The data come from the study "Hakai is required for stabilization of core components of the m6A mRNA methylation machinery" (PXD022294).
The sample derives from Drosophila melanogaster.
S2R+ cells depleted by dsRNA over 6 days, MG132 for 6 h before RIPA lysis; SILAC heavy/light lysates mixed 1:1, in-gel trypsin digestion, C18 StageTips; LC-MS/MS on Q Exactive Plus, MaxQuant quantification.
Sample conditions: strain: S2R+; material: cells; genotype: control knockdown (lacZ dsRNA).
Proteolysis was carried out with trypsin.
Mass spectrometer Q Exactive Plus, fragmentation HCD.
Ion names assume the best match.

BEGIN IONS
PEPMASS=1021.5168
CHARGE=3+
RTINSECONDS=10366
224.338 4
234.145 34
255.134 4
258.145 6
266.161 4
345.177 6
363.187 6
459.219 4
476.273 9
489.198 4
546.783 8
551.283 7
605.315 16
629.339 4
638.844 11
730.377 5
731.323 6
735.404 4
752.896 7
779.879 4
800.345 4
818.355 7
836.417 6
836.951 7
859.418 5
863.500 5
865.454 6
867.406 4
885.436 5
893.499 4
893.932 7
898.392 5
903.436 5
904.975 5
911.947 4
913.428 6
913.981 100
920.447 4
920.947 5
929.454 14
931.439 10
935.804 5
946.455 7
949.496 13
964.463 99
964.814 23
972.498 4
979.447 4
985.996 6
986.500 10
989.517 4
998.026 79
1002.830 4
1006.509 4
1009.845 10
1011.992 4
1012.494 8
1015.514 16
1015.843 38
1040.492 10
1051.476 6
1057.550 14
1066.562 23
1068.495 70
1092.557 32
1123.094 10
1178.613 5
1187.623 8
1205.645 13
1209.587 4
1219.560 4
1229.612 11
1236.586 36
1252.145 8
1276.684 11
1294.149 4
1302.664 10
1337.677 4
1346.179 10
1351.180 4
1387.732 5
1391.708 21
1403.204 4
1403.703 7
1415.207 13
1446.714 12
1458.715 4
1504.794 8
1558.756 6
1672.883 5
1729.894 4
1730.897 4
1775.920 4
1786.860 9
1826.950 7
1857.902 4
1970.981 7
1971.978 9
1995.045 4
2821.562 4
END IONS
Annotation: 234.145 (y2), 363.187 (y3), 476.273 (y4), 605.315 (y5), 867.406 (y7), 964.463 (y8), 1092.557 (y9), 546.783 (y9 2+), 1205.645 (y10), 1276.684 (y11), 638.844 (y11 2+), 1391.708 (y12), 1504.794 (y13), 752.896 (y13 2+), 1729.894 (y15), 865.454 (y15 2+), 1826.950 (y16), 913.981 (y16 2+), 949.496 (y17 2+), 1995.045 (y18), 998.026 (y18 2+), 1066.562 (y19 2+), 1123.094 (y20 2+), 1187.623 (y21 2+), 1252.145 (y22 2+), 1302.664 (y23 2+), 1346.179 (y24 2+), 1403.204 (y25 2+), 935.804 (y25 3+), 1446.714 (y26 2+), 964.814 (y26 3+), 258.145 (b3), 459.219 (b5), 818.355 (b8), 931.439 (b9), 1068.495 (b10), 1236.586 (b12), 1558.756 (b15), 779.879 (b15 2+), 836.417 (b16 2+), 1786.860 (b17), 893.932 (b17 2+), 1857.902 (b18), 929.454 (b18 2+), 1970.981 (b19), 985.996 (b19 2+), 1229.612 (b23 2+), 1294.149 (b24 2+), 1415.207 (b26 2+), 1458.715 (b27 2+), 345.177 (y3-H2O), 946.455 (y8-H2O), 904.975 (y16-H2O 2+), 989.517 (y18-NH3 2+), 1057.550 (y19-H2O 2+), 1178.613 (y21-H2O 2+), 1337.677 (y24-NH3 2+), 800.345 (b8-H2O), 913.428 (b9-H2O), 1051.476 (b10-NH3), 1219.560 (b12-NH3), 920.447 (b18-H2O 2+), 920.947 (b18-NH3 2+), 1015.514 (prec-H2O 3+), 1015.843 (prec-NH3 3+), 489.198 (int(PFDE)), 551.283 (int(PPQID)), 731.323 (int(PFDELE)), 986.500 (b19 2+ isotope), 1403.703 (y25 2+ isotope), 1730.897 (y15 isotope), 1971.978 (b19 isotope)
Possible peptides:
1. GLSNSTEELHPAPPQIDAIKPFDELESK (99%)
Mods: none
Chemical formula: C135H212N34O47
Matched intensity: 88%
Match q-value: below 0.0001
From protein: Protein slender lobes (sle, Q8INM3)
Residues: 558-585
Observed mass: 3061.529 Da
Residues whose order the peaks leave open: G1-L2, P14-Q15, F22-D23